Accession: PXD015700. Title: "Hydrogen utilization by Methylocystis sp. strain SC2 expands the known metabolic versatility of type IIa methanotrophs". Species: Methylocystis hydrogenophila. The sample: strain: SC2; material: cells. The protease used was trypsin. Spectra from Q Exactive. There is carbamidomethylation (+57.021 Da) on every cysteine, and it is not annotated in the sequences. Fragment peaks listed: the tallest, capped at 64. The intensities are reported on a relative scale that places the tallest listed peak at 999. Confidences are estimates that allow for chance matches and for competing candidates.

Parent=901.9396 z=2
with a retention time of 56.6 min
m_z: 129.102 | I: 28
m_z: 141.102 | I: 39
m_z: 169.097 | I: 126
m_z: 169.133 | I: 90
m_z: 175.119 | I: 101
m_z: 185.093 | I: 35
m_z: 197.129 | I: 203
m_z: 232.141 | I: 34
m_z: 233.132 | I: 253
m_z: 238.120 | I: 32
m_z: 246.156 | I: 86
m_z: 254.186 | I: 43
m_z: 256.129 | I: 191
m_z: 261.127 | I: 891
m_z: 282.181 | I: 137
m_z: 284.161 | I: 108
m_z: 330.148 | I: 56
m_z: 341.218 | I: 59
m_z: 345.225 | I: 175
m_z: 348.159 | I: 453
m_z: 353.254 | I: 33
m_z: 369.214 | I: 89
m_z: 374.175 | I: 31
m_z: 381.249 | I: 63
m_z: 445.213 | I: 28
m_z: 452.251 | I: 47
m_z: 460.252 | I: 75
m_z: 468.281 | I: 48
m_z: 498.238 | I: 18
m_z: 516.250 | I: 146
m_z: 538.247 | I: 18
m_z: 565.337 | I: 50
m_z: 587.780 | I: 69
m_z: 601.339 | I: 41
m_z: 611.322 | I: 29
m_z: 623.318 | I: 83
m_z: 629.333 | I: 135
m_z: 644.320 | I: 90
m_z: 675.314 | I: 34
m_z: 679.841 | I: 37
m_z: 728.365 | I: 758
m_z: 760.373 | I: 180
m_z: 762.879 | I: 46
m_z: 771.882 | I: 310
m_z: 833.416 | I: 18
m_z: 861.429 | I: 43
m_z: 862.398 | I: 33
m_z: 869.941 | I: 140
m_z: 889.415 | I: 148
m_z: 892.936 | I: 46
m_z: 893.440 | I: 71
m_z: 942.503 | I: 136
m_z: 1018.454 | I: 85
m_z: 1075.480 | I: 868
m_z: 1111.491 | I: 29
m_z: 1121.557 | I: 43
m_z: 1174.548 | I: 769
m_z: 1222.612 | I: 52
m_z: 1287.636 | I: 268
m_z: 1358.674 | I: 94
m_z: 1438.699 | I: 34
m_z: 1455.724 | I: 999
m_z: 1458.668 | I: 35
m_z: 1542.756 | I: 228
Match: M(+15.99)LSPAIVGEEHYDVAR (confidence 99%)
Mods: oxidation on M1
Molecular formula: C78H123N21O26S
Precursor mass error: -1.2 ppm
Matched intensity: 93%
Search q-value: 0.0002
Residues the ladder does not order: M1-L2
Ion assignments:
141.102  int(PA-CO)
169.097  int(PA)
175.119  y1
185.093  int(SP)
197.129  b2-CH4SO
233.132  a2
238.120  int(SPA-H2O)
246.156  y2
256.129  int(SPA)
261.127  b2
282.181  int(PAI)
284.161  b3-CH4SO
330.148  b3-H2O
341.218  int(AIVG)
345.225  y3
348.159  b3
369.214  int(LSPA)
381.249  int(PAIV)
445.213  b4
452.251  b5-CH4SO
460.252  y4
498.238  b5-H2O
516.250  b5
538.247  y9²⁺
565.337  b6-CH4SO
587.780  y10²⁺
601.339  a6
611.322  b6-H2O
623.318  y5
629.333  b6
644.320  y11²⁺
679.841  y12²⁺
728.365  y13²⁺
760.373  y6
762.879  y14-H2O²⁺
771.882  y14²⁺
869.941  precursor-CH4SO²⁺
889.415  y7
892.936  precursor-H2O²⁺
893.440  precursor-H2O²⁺ isotope
1018.454  y8
1075.480  y9
1174.548  y10
1287.636  y11
1358.674  y12
1438.699  y13-NH3
1455.724  y13
1458.668  b13
1542.756  y14